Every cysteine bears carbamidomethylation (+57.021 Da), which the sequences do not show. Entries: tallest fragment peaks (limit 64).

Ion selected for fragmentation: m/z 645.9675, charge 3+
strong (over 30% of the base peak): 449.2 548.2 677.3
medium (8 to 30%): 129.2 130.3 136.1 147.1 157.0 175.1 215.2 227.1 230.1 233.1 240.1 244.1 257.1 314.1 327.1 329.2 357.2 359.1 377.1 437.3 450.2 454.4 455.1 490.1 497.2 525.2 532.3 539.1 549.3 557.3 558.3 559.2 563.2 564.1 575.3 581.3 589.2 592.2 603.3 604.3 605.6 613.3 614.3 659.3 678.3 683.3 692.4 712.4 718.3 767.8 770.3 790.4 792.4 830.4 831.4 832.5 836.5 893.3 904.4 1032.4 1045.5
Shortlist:
- TQM[+15.9949]LLDQEGNLEVGCGR, 0.99
Calculated monoisotopic mass: 1934.8826 Da
Precursor mass error: -1.0 ppm
Fragment assignments: 175.1 = y1; 230.1 = b2; 359.1 = b3-H2O; 377.1 = b3; 449.2 = y4; 450.2 = y4 isotope; 490.1 = b4; 548.2 = y5; 549.3 = y5 isotope; 575.3 = a5; 603.3 = b5; 677.3 = y6; 678.3 = y6 isotope; 718.3 = b6; 790.4 = y7; 904.4 = y8; 1032.4 = b9

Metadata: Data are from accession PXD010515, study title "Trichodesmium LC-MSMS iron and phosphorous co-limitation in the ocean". The sample material stems from Trichodesmium erythraeum IMS101. The sample: strain: IMS101. The proteins underwent trypsin digestion. These spectra were measured on Orbitrap Fusion. The fragment scans are low resolution (about ±0.5 m/z).